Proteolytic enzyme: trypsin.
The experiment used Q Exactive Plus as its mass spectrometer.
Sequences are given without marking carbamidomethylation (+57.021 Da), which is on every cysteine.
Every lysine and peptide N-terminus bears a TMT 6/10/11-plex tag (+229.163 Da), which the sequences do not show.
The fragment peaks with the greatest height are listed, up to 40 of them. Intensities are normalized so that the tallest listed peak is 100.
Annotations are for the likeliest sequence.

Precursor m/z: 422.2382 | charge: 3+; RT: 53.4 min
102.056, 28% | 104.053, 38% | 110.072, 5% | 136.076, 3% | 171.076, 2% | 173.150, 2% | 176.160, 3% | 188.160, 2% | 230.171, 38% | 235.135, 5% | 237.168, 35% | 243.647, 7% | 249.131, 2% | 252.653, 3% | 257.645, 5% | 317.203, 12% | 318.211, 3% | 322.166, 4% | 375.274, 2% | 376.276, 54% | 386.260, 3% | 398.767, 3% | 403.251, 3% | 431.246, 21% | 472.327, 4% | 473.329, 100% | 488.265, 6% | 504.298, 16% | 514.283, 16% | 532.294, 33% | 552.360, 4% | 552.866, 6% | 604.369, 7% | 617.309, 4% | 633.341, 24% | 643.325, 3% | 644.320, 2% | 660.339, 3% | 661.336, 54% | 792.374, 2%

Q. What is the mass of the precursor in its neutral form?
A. Evaluating 3 × (m/z − 1.00728) gives 1263.693 Da.

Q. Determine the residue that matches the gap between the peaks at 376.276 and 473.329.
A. The interval measures 97.053 and matches proline (P), residue mass 97.053.

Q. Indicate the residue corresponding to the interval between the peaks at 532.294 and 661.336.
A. gap=129.042; residue=glutamate (E); residue mass=129.043

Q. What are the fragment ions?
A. 473.329 = y2, 661.336 = b4, 376.276 = y1, 230.171 = cleaved tag, 104.053 = imm M, 237.168 = y2^2, 532.294 = b3, 102.056 = imm E, 633.341 = a4, 431.246 = b2, 504.298 = a3, 514.283 = b3-H2O, 317.203 = b1, 604.369 = y3, 643.325 = b4-H2O, 403.251 = a2, 792.374 = b5

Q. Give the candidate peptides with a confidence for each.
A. SNTEMPK
Confidence: high
Other contenders: nothing close